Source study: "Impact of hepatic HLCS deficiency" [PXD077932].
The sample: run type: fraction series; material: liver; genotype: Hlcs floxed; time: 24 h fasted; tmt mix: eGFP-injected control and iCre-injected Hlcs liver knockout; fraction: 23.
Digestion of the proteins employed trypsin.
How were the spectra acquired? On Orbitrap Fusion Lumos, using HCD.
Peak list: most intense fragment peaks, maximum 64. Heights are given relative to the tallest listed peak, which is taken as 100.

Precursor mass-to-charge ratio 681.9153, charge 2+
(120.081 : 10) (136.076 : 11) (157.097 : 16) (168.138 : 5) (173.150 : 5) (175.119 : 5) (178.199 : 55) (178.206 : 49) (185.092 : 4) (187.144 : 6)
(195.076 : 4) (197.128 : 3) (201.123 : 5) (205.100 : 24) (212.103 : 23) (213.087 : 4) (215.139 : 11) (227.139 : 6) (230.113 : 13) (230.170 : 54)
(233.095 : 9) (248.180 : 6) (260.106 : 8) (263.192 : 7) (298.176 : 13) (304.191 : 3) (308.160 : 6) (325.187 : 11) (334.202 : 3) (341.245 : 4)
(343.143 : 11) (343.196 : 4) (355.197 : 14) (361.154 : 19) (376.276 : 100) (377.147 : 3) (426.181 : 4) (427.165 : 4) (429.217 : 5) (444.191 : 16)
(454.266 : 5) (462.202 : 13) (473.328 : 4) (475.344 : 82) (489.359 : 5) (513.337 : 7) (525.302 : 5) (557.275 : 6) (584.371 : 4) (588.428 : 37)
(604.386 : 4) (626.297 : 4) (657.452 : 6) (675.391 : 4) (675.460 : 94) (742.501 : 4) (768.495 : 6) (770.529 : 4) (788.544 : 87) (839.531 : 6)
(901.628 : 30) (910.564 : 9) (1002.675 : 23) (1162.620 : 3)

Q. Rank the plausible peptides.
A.
* TMQTLLSLVK(tmt), probability 0.99

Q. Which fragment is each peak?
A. [(376.28, "y1"), (475.34, "y2"), (588.43, "y3"), (675.46, "y4"), (788.54, "y5"), (901.63, "y6"), (1002.68, "y7"), (233.10, "b2"), (361.15, "b3"), (462.20, "b4"), (657.45, "y4-H2O"), (770.53, "y5-H2O"), (343.14, "b3-H2O"), (444.19, "b4-H2O"), (557.28, "b5-H2O"), (205.10, "a2"), (187.14, "TL-CO internal"), (197.13, "TL-H2O internal"), (201.12, "LS internal"), (212.10, "QT-H2O internal"), (215.14, "TL internal"), (230.11, "QT internal"), (260.11, "MQ internal"), (325.19, "QTL-H2O internal"), (343.20, "QTL internal"), (230.17, "whole tag")]

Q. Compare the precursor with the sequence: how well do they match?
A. The calculated m/z comes out at 681.9150, for an error of +0.4 ppm.